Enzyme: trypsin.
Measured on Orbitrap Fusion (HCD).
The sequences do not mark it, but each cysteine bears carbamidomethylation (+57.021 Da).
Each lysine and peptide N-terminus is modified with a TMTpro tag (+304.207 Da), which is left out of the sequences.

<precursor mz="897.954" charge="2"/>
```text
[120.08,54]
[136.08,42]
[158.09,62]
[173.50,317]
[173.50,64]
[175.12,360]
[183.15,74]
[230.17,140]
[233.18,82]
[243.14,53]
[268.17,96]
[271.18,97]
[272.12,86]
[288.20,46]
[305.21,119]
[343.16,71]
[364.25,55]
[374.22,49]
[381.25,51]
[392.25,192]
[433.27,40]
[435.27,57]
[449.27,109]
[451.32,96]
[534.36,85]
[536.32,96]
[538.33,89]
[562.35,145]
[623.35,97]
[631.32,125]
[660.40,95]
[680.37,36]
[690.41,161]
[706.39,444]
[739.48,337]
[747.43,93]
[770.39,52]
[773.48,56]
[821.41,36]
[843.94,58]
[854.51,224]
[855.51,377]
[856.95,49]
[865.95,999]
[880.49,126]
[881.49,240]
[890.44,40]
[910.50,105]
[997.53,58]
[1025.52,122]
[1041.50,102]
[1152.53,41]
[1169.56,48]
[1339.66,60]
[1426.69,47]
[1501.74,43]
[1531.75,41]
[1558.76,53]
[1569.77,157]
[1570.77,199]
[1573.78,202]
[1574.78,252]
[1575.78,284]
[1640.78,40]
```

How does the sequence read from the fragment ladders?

Charge 2+ and m/z 897.954 put the neutral mass of the precursor at 1793.893 Da.

y ladder, starting at 19.018 for water plus a proton, read from the C-terminus:
y1 175.12: +156.10 = R
y2 288.20: +113.08 = L/I
y3 435.27: +147.07 = F
y4 536.32: +101.05 = T
y5 623.35: +87.03 = S
y6 770.39: +147.04 = M(+15.99)
Difference between MH+ and the last y ion: 1024.51 = an open gap

Start at 1.007 (a proton) and follow the b series from the N-terminus:
b1 392.25: +391.24 = S with the terminal +304.21
b2 449.27: +57.02 = G
b3 562.35: +113.08 = L/I
b4 690.41: +128.06 = Q
b5 747.43: +57.02 = G
b6 910.50: +163.07 = Y
b7 1025.52: +115.02 = D

For the matched peptide, SGLQGYDM[Oxidation]STFIR, the calculated mass is 1793.894 Da. The masses do not tell L from I, so that choice is not read from the ladders.

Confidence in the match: 99%
Annotation: 865.95 is precursor-64^2, 706.39 is y6-64, 175.12 is y1, 392.25 is b1, 690.41 is b4, 562.35 is b3, 1025.52 is b7, 305.21 is intact tag, 449.27 is b2, 910.50 is b6, 1041.50 is y9-64, 623.35 is y5, 271.18 is y2-17, 536.32 is y4, 747.43 is b5, 534.36 is a3, 158.09 is y1-17, 1339.66 is y12-64, 997.53 is a7, 435.27 is y3, 364.25 is a1, 120.08 is imm F, 770.39 is y6, 1169.56 is y10-64, 288.20 is y2, 136.08 is imm Y, 821.41 is y7-64